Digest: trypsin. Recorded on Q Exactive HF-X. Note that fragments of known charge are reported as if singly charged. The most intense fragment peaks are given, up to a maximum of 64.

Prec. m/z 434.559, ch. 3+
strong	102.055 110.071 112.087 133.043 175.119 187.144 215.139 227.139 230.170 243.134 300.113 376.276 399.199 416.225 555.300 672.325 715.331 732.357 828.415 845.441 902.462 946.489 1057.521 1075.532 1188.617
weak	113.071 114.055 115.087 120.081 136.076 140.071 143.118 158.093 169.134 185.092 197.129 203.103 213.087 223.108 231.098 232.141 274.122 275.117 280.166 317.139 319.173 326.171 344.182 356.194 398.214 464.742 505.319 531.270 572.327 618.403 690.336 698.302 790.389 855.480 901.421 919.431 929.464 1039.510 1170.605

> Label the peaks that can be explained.
175.119: y1, 232.141: y2, 319.173: y3, 416.225: y4, 572.327: y5, 732.357: y6, 845.441: y7, 946.489: y8, 1075.532: y9, 1188.617: y10, 114.055: b1, 227.139: b2, 158.093: y1-NH3, 398.214: y4-H2O, 399.199: y4-NH3, 555.300: y5-NH3, 715.331: y6-NH3, 828.415: y7-NH3, 929.464: y8-NH3, 464.742: y8-H2O 2+, 1057.521: y9-H2O, 1170.605: y10-H2O, 185.092: int. PS, 187.144: int. TI-CO, 197.129: int. TI-H2O, 203.103: int. ET-CO, 213.087: int. ET-H2O, 215.139: int. TI, 231.098: int. ET, 243.134: int. LE, 274.122: int. IC[Carbamidomethyl], 317.139: int. C[Carbamidomethyl]R, 326.171: int. LET-H2O, 344.182: int. LET, 531.270: int. TIC[Carbamidomethyl]R, 102.055: imm(E), 112.087: imm(R-NH3), 133.043: imm(C(cam))

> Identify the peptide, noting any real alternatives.
[Acetyl]-ALETIC[Carbamidomethyl]RPSGR
Confidence: high
Alternative assignments: -

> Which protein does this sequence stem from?
Isoform 2 of Interleukin-1 receptor antagonist protein (IL1RN, P18510-2), residues 2 to 12.

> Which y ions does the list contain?
y1, y2, y3, y4, y5, y6, y7, y8, y9 and y10.